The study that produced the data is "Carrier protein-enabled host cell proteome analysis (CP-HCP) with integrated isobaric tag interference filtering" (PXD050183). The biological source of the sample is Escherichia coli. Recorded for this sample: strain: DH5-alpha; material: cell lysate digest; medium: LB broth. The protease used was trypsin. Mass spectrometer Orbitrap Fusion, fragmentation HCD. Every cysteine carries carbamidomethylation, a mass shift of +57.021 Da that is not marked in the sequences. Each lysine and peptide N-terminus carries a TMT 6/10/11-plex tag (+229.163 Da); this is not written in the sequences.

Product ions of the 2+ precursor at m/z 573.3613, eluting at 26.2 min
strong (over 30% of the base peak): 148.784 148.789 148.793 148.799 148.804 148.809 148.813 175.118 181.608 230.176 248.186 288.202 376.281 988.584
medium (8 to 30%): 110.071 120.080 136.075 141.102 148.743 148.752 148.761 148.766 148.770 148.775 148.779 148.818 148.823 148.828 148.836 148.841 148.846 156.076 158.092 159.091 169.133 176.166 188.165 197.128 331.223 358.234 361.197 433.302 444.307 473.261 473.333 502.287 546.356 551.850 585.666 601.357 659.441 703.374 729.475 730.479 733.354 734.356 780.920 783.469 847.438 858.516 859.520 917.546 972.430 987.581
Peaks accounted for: y1 +R 175.12, y2 +L 288.20, y5 +IAE 601.36, b1 +T 331.22, b2 +I 444.31, b5 +TIA 729.48, b6 +E 858.52, y1-NH3 158.09
Best hit: TITIAELR (confidence 90%)
Modifications: only the fixed ones | Theoretical neutral mass: 1144.7019 Da | Error: +5.4 ppm | Matched intensity: 11% | Bonds covered: 6 of 7 | From protein: Type II NADH:quinone oxidoreductase (ndh, P00393) | Organism: Escherichia coli | Neutral mass: 1144.708 Da